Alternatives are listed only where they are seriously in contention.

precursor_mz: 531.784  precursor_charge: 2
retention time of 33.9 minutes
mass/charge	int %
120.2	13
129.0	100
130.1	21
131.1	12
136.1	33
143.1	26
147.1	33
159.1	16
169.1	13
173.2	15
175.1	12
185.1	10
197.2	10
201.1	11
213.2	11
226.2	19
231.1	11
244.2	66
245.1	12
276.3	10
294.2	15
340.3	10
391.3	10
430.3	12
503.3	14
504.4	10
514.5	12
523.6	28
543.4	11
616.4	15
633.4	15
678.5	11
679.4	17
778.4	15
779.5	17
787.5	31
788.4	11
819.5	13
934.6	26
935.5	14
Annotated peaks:
ion	m/z
y1 +K	147.1
y2 +P	244.2
y3 +W	430.3
y4 +I	543.4
y6 +DE	787.5
y7 +F	934.6
b2 +KF	276.3
b3 +D	391.3
b5 +EI	633.4
b6 +W	819.5
y1-H2O	129.0
y2-H2O	226.2
b4-NH3	503.3
b5-NH3	616.4
imm. F	120.2
imm. W	159.1
y6 iso1	788.4
y7 iso1	935.5
Proposed peptides:
#1 KFDEIWPK, 99%
PTMs: none
Intensity explained: 56%
Bond coverage: 7 of 7
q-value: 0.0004
Residues whose order the peaks leave open: none

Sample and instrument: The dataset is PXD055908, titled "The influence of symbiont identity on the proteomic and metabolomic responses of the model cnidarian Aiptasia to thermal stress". Species of origin: Exaiptasia diaphana. Host fraction separated from symbionts by centrifugation, freeze-dried; proteins from metabolite-extraction pellet by filter-aided prep (SDC, reduction, alkylation, trypsin), C18 desalting; nanoLC C18 gradient, Orbitrap Fusion Lumos DDA top-20 HCD, ion-trap MS2. The sample: material: host tissue fraction (symbionts removed). Protease: trypsin. Acquired on Orbitrap Fusion Lumos with HCD. The fragment scans are low resolution (about ±0.5 m/z).